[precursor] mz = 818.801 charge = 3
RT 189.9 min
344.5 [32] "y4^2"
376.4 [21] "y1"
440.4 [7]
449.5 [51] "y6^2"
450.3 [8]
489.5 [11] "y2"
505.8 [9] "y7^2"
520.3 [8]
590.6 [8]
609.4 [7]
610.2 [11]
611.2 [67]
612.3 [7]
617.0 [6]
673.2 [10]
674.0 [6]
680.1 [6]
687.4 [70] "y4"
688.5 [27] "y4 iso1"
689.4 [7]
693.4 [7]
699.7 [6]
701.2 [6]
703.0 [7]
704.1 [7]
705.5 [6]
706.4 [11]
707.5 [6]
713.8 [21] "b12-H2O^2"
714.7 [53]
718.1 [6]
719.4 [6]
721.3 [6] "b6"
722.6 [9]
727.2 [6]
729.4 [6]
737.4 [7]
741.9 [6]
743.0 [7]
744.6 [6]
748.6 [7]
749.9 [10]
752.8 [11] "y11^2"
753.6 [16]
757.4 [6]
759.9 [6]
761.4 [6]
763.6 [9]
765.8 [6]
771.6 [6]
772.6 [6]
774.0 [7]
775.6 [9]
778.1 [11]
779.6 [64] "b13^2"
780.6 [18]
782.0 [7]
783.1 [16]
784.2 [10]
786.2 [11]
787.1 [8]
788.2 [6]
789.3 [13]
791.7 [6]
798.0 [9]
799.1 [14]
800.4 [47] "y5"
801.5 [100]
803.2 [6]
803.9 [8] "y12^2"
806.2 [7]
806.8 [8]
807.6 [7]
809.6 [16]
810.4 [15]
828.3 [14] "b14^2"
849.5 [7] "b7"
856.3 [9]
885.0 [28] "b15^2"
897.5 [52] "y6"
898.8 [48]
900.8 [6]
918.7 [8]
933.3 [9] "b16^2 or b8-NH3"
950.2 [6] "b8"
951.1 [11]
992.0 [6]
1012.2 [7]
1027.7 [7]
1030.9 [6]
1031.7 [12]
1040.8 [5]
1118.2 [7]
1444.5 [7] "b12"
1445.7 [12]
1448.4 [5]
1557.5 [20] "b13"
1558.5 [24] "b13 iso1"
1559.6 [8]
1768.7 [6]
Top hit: VIPYFTQTPYSFLPLPTIK[TMT6plex]
Assignment confidence: very strong, 99%
Chemical formula: C119[13C]4H185N22[15N]O29
Monoisotopic mass: 2453.3813 Da
Share of listed intensity explained: 38%
Bonds covered: 9 of 18
From protein: Basement membrane-specific heparan sulfate proteoglycan core protein (Hspg2, Q05793)
Location: 2983-3001
Species: Mus musculus
Observed mass: 2453.381 Da

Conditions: The sample analysed here came from Mus musculus. Sample conditions: strain: C2C12; material: myoblast cells; treatment: APEX-galectin-1 proximity labeling; extract: streptavidin enrichment of biotinylated proteins. Digestion enzyme: trypsin. MS/MS on Orbitrap Fusion, fragmentation by CID. Fragment m/z values are accurate only to about 0.5.